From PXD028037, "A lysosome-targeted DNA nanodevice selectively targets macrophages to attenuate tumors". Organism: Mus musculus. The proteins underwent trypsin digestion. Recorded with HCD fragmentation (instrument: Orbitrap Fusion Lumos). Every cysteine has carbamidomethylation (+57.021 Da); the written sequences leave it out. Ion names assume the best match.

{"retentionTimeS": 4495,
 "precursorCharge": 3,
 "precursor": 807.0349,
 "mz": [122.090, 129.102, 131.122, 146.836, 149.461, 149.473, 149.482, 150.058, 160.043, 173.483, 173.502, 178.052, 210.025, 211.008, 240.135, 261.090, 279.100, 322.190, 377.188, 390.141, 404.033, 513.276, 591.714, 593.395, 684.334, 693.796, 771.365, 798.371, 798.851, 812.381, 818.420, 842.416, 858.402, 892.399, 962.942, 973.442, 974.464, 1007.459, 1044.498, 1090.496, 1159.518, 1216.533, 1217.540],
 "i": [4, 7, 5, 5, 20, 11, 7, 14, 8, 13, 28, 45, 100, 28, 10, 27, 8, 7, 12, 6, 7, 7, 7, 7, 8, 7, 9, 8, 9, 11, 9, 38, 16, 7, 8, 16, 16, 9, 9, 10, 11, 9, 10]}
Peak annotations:
  150.058 y1
  279.100 y2
  513.276 b4
  684.334 b6
  771.365 b7
  842.416 b8
  973.442 b9
  1044.498 b10
  1159.518 b11
  1216.533 b12
  858.402 b16^2
  261.090 y2-H2O
  377.188 b7-H2O^2
  962.942 b18-NH3^2
  1217.540 b12 M+1
Assignment: RLNEGNSAMAN[Deamidated]GIEKEPEAQEM
Chance of being right: 0.98
Molecular formula: C97H159N29O39S2
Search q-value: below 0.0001
Organism: Mus musculus
Observed mass: 2418.083 Da
Order not fixed by the main ion series: R1-E4, G5-N6, I13-E16, P17-Q20